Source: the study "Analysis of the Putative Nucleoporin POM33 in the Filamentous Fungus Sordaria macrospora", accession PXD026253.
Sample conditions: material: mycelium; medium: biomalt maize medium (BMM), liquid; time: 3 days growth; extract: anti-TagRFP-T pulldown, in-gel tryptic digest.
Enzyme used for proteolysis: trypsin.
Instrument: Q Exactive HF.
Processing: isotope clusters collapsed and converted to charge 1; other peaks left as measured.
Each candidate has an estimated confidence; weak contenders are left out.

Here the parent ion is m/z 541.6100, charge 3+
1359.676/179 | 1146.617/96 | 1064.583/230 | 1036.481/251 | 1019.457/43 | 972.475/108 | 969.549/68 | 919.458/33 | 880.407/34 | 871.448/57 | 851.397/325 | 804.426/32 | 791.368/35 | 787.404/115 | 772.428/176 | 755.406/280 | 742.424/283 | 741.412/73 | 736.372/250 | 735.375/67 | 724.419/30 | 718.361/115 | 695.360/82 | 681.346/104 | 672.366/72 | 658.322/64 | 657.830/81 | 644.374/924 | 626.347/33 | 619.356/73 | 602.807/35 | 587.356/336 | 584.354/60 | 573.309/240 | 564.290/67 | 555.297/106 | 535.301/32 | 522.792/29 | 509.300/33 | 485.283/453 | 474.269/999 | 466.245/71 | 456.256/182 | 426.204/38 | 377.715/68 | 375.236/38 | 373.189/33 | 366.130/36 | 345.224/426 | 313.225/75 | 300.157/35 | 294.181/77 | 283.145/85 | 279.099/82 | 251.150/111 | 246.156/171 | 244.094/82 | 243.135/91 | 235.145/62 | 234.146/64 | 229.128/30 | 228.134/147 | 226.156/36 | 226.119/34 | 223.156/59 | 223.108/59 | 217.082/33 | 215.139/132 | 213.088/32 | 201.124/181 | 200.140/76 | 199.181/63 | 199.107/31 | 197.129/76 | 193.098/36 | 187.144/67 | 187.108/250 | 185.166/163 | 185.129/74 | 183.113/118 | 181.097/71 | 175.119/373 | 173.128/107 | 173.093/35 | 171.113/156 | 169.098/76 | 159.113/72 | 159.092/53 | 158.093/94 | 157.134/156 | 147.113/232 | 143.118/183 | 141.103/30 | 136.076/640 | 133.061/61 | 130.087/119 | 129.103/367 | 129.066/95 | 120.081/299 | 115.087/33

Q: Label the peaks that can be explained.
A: 175.119 [y1]; 246.156 [y2]; 345.224 [y3]; 474.269 [y4]; 587.356 [y5]; 294.181 [y5^2]; 644.374 [y6]; 772.428 [y7]; 226.156 [b2]; 373.189 [b3]; 573.309 [b5]; 736.372 [b6]; 851.397 [b7]; 426.204 [b7^2]; 1036.481 [b9]; 158.093 [y1-17]; 229.128 [y2-17]; 456.256 [y4-18]; 755.406 [y7-17]; 377.715 [y7-18^2]; 555.297 [b5-18]; 718.361 [b6-18]; 787.404 [b7-64]; 972.475 [b9-64]; 1019.457 [b9-17]; 1359.676 [b12-18]; 143.118 [internal GL-28]; 171.113 [internal GL]; 173.128 [internal IS-28]; 183.113 [internal IS-18]; 201.124 [internal IS]; 215.139 [internal LE-28]; 243.135 [internal LE]; 244.094 [internal DQ]; 279.099 [internal YD]; 300.157 [internal GLE]; 366.130 [internal SYD]; 136.076 [Y immonium]

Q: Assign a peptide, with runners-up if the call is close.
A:
1) KPM(+15.99)ISYDQGLEVAR (99%)

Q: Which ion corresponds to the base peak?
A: At m/z 474.269: y4, corresponding to the last 4 residues (EVAR), charge 1+.

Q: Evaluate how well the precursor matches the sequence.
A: The calculated m/z equals 541.6117; accordingly, the error equals -3.2 ppm.

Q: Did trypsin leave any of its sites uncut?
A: No missed cleavages.

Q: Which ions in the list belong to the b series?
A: b2, b3, b5, b6, b7 and b9.